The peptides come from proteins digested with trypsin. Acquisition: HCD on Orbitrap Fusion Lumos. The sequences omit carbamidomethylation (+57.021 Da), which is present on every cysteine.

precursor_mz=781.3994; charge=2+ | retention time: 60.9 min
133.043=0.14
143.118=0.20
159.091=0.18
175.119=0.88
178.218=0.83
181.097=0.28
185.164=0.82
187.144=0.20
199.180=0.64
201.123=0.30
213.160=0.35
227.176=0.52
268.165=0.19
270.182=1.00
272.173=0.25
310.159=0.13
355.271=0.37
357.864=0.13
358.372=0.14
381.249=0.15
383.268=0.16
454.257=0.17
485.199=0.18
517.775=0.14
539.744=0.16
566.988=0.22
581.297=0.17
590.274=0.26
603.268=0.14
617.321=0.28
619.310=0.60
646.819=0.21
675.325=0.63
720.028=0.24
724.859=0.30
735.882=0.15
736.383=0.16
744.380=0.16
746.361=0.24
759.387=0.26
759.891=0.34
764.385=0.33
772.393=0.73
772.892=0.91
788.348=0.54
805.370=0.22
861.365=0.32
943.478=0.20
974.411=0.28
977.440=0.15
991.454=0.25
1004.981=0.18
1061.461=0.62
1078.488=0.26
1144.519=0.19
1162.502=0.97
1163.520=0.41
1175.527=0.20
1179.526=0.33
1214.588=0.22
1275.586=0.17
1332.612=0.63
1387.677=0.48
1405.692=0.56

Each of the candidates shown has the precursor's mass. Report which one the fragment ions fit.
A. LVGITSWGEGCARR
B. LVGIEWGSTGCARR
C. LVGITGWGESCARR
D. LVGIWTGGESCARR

Result: A, LVGITSWGEGCARR. How many b and y ions match? 16 for A, 12 for B, 12 for C and 10 for D.

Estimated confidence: 99%
Explained peaks: y1 = 175.12; y5 = 619.31; y7 = 805.37; y8 = 991.45; y9 = 1078.49; y9^2+ = 539.74; y10 = 1179.53; y10^2+ = 590.27; y11^2+ = 646.82; y12^2+ = 675.33; y13^2+ = 724.86; b2 = 213.16; b3 = 270.18; b4 = 383.27; b9 = 943.48; b13 = 1387.68; y7-NH3 = 788.35; y9-NH3 = 1061.46; y10-NH3 = 1162.50; y11-NH3 = 1275.59; y12-NH3 = 1332.61; a2 = 185.16; a4 = 355.27; precursor-H2O^2+ = 772.39; precursor-NH3^2+ = 772.89; imm C(cam) = 133.04; imm W = 159.09